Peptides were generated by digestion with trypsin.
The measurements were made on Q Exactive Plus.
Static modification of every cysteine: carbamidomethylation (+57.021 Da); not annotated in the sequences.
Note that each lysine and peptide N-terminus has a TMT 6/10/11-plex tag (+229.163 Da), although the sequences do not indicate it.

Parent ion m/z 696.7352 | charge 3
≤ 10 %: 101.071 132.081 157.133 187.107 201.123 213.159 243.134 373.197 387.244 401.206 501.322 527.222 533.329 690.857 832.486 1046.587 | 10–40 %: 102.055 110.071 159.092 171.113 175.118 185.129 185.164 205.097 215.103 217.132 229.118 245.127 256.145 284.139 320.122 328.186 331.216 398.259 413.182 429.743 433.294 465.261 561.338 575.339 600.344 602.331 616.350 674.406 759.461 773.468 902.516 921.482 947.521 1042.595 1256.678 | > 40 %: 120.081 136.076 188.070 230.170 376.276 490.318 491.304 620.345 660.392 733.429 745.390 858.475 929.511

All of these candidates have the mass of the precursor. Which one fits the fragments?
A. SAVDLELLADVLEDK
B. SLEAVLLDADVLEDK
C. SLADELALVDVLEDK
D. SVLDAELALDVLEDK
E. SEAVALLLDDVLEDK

(C)
b and y ions matched: 8 for A, 7 for B, 14 for C, 7 for D and 8 for E.

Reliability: almost certain
Interpreted peaks: immonium E = 102.055, cleaved tag = 230.170, int. LVD = 328.186, y1 = 376.276, y6-H2O²⁺ = 465.261, y2 = 491.304, b3 = 501.322, y3-H2O = 602.331, b4 = 616.350, y3 = 620.345, y4 = 733.429, b5 = 745.390, y5 = 832.486, b6 = 858.475, b7 = 929.511, y6 = 947.521, b8 = 1042.595, y7 = 1046.587, b10 = 1256.678